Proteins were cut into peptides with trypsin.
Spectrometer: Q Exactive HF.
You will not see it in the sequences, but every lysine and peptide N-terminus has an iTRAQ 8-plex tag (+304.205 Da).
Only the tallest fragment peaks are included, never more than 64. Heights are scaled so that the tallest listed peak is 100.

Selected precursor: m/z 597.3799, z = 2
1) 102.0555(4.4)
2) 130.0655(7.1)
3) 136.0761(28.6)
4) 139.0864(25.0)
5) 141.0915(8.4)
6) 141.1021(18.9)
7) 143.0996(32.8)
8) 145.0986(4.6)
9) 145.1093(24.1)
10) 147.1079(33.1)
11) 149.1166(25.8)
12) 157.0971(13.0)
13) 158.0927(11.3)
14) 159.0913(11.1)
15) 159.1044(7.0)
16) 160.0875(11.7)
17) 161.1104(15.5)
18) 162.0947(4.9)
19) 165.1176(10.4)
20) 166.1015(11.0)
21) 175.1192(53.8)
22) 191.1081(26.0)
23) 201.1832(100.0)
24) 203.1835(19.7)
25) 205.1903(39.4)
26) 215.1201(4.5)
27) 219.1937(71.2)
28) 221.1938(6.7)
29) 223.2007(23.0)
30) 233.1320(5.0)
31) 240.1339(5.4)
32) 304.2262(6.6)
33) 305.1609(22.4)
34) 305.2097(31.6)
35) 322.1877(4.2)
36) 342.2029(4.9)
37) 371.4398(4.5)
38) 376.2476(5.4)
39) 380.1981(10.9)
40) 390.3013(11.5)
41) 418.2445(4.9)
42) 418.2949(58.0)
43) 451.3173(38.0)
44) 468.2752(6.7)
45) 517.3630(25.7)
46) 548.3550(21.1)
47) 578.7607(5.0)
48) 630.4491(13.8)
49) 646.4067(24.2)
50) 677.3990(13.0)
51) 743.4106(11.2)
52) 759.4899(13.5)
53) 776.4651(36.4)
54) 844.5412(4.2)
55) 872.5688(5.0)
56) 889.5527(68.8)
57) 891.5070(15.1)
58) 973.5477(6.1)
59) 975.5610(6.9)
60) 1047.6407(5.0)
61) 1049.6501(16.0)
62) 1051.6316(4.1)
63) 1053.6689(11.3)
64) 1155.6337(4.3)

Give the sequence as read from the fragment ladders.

The 2+ precursor at m/z 597.3799 corresponds to a neutral mass of 1192.745 Da.

Stepping through the y ions from the C-terminus, beginning from water plus a proton (19.018):
y1 175.1192: +156.1014 = R
y2 322.1877: +147.0685 = F
y4 548.3550: +226.1673 = a gap consistent with L/I + L/I
y5 677.3990: +129.0440 = E
y6 776.4651: +99.0661 = V
Gap between the last y ion and the whole peptide (MH+): 417.29 = L/I with the terminal +304.21

Starting from a proton (1.007), the b series reads from the N-terminus:
b1 418.2949: +417.2876 = L/I with the terminal +304.21
b2 517.3630: +99.0681 = V
b3 646.4067: +129.0437 = E
b4 759.4899: +113.0832 = L/I
b5 872.5688: +113.0789 = L/I
The last b ion falls 303.17 short of MH+ minus water, which corresponds to a gap that may be F + R (this step gives no order)

The peptide that matches is LVEILFR, with a calculated mass of 1192.749 Da. The mass differences alone cannot distinguish L from I.

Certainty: 0.99
Fragment ions: 102.0555 is imm(E); 158.0927 is y1-17; 175.1192 is y1; 305.1609 is y2-17; 305.2097 is whole tag; 322.1877 is y2; 342.2029 is int. VEI; 390.3013 is a1; 418.2445 is y3-17; 418.2949 is b1; 517.3630 is b2; 548.3550 is y4; 646.4067 is b3; 677.3990 is y5; 759.4899 is b4; 776.4651 is y6; 872.5688 is b5